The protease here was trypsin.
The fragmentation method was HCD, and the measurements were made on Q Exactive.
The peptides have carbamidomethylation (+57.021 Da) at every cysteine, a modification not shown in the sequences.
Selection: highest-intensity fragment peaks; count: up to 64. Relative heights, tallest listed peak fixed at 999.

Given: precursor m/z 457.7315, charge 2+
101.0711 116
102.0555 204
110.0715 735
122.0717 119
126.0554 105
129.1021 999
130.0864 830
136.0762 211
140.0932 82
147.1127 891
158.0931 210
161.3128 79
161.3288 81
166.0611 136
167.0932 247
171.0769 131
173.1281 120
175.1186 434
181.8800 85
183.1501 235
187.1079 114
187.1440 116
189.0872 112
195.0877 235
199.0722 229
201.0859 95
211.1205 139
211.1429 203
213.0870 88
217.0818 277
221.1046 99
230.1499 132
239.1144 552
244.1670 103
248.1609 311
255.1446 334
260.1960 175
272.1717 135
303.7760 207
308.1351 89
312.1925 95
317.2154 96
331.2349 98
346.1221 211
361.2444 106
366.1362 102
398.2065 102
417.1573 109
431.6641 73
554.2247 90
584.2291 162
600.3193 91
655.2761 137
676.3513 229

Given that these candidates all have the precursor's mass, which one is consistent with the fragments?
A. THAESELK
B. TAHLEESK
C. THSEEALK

Pick C, THSEEALK.

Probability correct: 98%
Labelled peaks: y1+ (147.1127) | y2+ (260.1960) | y3+ (331.2349) | y6+ (676.3513) | b2+ (239.1144) | b5+ (584.2291) | b6+ (655.2761) | y1-H2O+ (129.1021) | y1-NH3+ (130.0864) | y7-H2O++ (398.2065) | b2-H2O+ (221.1046) | b3-H2O+ (308.1351) | a2+ (211.1205) | int SEE (346.1221) | immonium E (102.0555) | immonium H (110.0715)